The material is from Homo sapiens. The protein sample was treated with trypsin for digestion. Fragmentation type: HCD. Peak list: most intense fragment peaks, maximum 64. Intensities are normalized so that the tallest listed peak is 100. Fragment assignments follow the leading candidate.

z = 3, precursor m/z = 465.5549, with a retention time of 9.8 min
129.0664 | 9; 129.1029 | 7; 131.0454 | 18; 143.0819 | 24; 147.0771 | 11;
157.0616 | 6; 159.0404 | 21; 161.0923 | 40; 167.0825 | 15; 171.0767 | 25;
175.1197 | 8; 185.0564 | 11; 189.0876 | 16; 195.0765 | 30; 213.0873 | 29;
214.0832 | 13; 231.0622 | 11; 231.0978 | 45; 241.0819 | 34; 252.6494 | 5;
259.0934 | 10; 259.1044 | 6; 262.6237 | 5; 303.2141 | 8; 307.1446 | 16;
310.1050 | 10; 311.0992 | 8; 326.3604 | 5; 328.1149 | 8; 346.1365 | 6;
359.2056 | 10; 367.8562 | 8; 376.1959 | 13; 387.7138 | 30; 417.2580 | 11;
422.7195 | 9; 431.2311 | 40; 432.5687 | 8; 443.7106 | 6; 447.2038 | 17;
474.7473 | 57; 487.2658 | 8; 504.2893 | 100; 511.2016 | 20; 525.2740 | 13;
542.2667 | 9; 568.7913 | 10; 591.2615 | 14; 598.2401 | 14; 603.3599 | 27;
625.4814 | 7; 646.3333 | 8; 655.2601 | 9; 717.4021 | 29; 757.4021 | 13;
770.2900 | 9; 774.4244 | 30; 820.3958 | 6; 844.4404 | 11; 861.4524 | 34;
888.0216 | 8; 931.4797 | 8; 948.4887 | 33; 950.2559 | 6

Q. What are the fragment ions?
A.
ion	m/z
y2 +RK	303.2141
y3 +N	417.2580
y4 +S	504.2893
y4++	252.6494
y5 +V	603.3599
y6 +N	717.4021
y6++	359.2056
y7 +G	774.4244
y7++	387.7138
y8 +S	861.4524
y8++	431.2311
y9 +S	948.4887
y9++	474.7473
y10++ +T	525.2740
y11++ +S	568.7913
b2 +EE	259.0934
y1-H2O	129.1029
y4-NH3	487.2658
y7-NH3	757.4021
y8-NH3++	422.7195
b2-H2O	241.0819
b3-H2O	328.1149
a2	231.0978
internal ST-CO	161.0923
internal ST-H2O	171.0767
internal ST	189.0876
internal SGN	259.1044
internal SSGN	346.1365

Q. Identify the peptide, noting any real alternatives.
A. EESTSSGNVSNRK
Confidence: 0.99
Other contenders: -

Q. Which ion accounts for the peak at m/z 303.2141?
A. The signal at m/z 303.2141 is annotated y2: the last 2 residues (RK), charge 1+.

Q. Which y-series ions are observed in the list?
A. y2, y3, y4, y5, y6, y7, y8, y9, y10 and y11.

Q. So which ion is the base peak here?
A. The ion at m/z 504.2893 is y4, corresponding to the last 4 residues (SNRK), charge 1+.

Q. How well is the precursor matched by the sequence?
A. The theoretical value, m/z 465.5551, yields a relative error of -0.3 ppm.